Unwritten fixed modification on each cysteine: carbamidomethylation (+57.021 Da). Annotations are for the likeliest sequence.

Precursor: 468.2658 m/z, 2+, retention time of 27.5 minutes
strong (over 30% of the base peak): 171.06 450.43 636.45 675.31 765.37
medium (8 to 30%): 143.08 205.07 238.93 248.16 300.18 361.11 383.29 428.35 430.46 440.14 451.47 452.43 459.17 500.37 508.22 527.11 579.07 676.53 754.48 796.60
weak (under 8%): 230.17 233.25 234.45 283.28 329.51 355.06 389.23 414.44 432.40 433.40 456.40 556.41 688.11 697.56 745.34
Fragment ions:
a2: 143.08
b2: 171.06
y2-H2O: 230.17
y2: 248.16
b3: 300.18
y3: 361.11
y7^2: 383.29
b5: 428.35
precursor-H2O^2: 459.17
y4: 508.22
y5: 579.07
y6: 636.45
y7: 765.37
First choice: GLEGAFITK (very strong, 99%)
Modifications: none | Calculated mass: 934.5124 Da | Precursor error: +5.0 ppm | Intensity explained: 56% | Cleavages seen: 6 of 8 | Protein match: Methionine gamma-lyase (mdeA_1, A0A136WFP8) | Taxon: Anaerotignum neopropionicum | Neutral mass: 934.517 Da | Peptide ends: one end was not made by the enzyme | Order not shown by the fragments: G1-L2, T8-K9

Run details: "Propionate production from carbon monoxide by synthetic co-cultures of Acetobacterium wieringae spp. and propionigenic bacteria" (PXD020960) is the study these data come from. The study covers Acetobacterium wieringae and Anaerotignum neopropionicum DSM 3847. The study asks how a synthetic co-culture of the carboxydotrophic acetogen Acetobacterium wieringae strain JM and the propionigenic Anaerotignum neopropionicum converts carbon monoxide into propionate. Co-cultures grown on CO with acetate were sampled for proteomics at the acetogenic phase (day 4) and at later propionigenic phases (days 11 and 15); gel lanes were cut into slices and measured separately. Sample conditions: strain: Acetobacterium wieringae strain JM + Anaerotignum neopropionicum DSM 3847; material: cell pellet; treatment: carbon monoxide with 20 mM acetate; medium: basal medium with 1 mM formate, 0.1 g/L yeast extract, 20 mM acetate, CO/N2/CO2 (50:30:20) headspace; time: day 15; extract: SDS lysate, in-gel trypsin digest; fraction: gel slice 2. The protease here was trypsin. Fragmentation was carried out by CID, with LTQ Orbitrap as the instrument. Fragment m/z values are accurate only to about 0.5.